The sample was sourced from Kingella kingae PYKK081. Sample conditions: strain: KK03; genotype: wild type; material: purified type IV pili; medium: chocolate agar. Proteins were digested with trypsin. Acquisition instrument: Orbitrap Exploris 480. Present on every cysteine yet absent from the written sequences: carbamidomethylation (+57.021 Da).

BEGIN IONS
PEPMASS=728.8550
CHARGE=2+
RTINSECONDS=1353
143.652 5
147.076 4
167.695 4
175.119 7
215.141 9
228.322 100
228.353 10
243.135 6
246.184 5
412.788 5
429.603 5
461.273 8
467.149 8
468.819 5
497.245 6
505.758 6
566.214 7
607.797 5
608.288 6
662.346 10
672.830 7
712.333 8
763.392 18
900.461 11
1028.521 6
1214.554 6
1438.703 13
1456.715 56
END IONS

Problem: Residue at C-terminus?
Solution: It is arginine (R).

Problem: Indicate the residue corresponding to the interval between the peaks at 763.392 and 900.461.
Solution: Gap 137.069: histidine (H), residue mass 137.059.

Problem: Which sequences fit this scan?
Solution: IEGEQHTSEATVR [0.99]

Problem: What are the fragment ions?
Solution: y(1) (175.119) | a(2) (215.141) | b(2) (243.135) | y(9)-H2O(2+) (505.758) | y(11)(2+) (607.797) | y(6) (662.346) | y(7) (763.392) | y(8) (900.461) | y(9) (1028.521) | y(11) (1214.554)

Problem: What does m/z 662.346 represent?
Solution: At m/z 662.346 the ion is y(6), which denotes the last 6 residues (SEATVR), charge 1+.

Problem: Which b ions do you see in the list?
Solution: b2.

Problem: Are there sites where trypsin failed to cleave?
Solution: The peptide contains none.